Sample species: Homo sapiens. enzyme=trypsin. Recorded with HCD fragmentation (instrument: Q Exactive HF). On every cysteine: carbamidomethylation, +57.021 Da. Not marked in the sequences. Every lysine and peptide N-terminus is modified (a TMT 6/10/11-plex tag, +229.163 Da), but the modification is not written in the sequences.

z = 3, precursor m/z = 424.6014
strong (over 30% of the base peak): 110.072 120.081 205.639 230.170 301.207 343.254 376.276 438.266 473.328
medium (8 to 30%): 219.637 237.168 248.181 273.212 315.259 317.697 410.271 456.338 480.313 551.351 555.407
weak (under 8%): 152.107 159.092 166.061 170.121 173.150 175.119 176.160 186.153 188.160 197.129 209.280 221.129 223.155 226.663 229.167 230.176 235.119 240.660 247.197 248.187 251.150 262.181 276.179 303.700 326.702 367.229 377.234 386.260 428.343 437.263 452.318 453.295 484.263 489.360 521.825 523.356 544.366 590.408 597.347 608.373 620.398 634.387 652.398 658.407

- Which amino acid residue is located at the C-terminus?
  Lysine (K).

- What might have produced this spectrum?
  AHLTFPK, confident

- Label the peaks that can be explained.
  imm. H = 110.072; imm. F = 120.081; b(2)++ = 219.637; int HL-CO = 223.155; cleaved tag = 230.170; y(2)++ = 237.168; int HL = 251.150; a(1)+ = 273.212; b(3)++ = 276.179; b(1)+ = 301.207; b(4)-H2O++ = 317.697; b(4)++ = 326.702; y(1)+ = 376.276; a(2)+ = 410.271; b(2)+ = 438.266; y(2)+ = 473.328; a(3)+ = 523.356; b(3)+ = 551.351; y(3)+ = 620.398; b(4)-H2O+ = 634.387; b(4)+ = 652.398

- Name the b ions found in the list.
  b1, b2, b3 and b4.

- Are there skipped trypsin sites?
  No missed sites.

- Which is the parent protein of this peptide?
  Ubiquitin-conjugating enzyme E2 G1 (UBE2G1, P62253), residues 57 to 63.